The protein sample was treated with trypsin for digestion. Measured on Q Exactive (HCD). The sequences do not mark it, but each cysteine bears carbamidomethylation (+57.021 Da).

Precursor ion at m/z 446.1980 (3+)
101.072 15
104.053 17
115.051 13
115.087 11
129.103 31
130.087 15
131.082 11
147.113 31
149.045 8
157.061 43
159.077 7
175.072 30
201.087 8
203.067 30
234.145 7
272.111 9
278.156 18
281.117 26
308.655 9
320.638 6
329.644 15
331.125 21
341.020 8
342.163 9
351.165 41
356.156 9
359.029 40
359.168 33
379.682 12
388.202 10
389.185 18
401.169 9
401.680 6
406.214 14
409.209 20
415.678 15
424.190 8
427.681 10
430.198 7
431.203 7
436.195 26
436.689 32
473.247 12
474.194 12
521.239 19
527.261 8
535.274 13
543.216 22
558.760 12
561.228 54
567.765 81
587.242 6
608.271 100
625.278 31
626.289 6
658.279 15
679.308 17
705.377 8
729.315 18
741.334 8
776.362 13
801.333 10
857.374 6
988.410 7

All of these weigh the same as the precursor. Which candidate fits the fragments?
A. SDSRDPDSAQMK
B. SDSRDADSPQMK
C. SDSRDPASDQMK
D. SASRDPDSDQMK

C. Matched b and y ions stand at 12 for A, 9 for B, 15 for C and 8 for D.

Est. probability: 0.99
What each peak is: 101.07: immonium Q | 104.05: immonium M | 129.10: y1-H2O | 130.09: y1-NH3 | 131.08: internal AS-CO | 147.11: y1 | 159.08: internal AS | 175.07: a2 | 203.07: b2 | 272.11: b5-H2O 2+ | 278.16: y2 | 281.12: b5 2+ | 320.64: b6-H2O 2+ | 329.64: b6 2+ | 331.13: internal SDQ | 356.16: b7-H2O 2+ | 359.17: internal DSR | 379.68: y7-H2O 2+ | 388.20: y3-H2O | 389.19: y3-NH3 | 406.21: y3 | 474.19: internal DSRD | 521.24: y4 | 543.22: b5-H2O | 558.76: y10-H2O 2+ | 561.23: b5 | 567.77: y10 2+ | 608.27: y5 | 625.28: y11 2+ | 658.28: b6 | 679.31: y6 | 729.32: b7 | 776.36: y7